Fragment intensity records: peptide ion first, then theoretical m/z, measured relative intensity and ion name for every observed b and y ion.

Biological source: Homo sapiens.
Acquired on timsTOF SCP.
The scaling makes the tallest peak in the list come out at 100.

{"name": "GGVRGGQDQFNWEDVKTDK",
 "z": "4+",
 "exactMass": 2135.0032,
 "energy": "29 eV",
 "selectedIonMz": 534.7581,
 "ions": {"363.187": [57, "y3"], "364.178": [48, "b8^2+"], "427.241": [68, "b5"], "510.753": [81, "y8^2+"], "558.763": [100, "b11^2+"], "567.775": [77, "y9^2+"], "590.351": [76, "y5"], "612.321": [47, "b7"], "641.309": [63, "y10^2+"], "705.378": [87, "y6"], "727.348": [95, "b8"], "834.420": [30, "y7"], "855.392": [52, "y14^2+"], "855.407": [29, "b9"]}}

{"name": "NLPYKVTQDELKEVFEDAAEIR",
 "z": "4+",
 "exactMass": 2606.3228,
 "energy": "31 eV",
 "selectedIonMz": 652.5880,
 "ions": {"402.198": [100, "y7^2+"], "417.246": [97, "y3"], "488.283": [98, "y4"], "559.320": [48, "y5"], "674.347": [52, "y6"], "710.378": [14, "y12^2+"], "803.389": [80, "y7"], "829.443": [100, "b14^2+"], "896.442": [47, "y15^2+"], "946.965": [90, "y16^2+"], "950.458": [73, "y8"], "996.500": [31, "y17^2+"], "1049.526": [36, "y9"], "1060.547": [84, "y18^2+"], "1178.569": [65, "y10"]}}

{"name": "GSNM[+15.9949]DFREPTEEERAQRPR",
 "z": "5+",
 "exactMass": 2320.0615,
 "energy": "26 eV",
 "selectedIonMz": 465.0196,
 "ions": {"272.172": [80, "y2"], "521.166": [53, "b5"], "521.281": [100, "y8^2+"], "585.802": [87, "y9^2+"], "636.326": [62, "y10^2+"]}}

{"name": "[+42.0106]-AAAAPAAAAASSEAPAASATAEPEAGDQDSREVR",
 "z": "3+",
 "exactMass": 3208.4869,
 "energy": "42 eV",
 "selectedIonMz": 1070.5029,
 "ions": {"327.166": [100, "b4"], "566.293": [68, "b7"], "637.330": [33, "b8"], "708.367": [97, "b9"], "1322.608": [56, "y27^2+"], "1358.630": [88, "y12"]}}

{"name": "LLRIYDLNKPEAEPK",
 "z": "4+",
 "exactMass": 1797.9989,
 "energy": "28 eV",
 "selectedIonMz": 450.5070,
 "ions": {"244.166": [42, "y2"], "383.277": [36, "b3"], "496.361": [37, "b4"], "513.285": [100, "y9^2+"], "570.798": [58, "y10^2+"], "573.288": [52, "y5"], "659.424": [6, "b5"], "670.341": [58, "y6"], "774.451": [38, "b6"], "798.436": [31, "y7"], "912.479": [58, "y8"]}}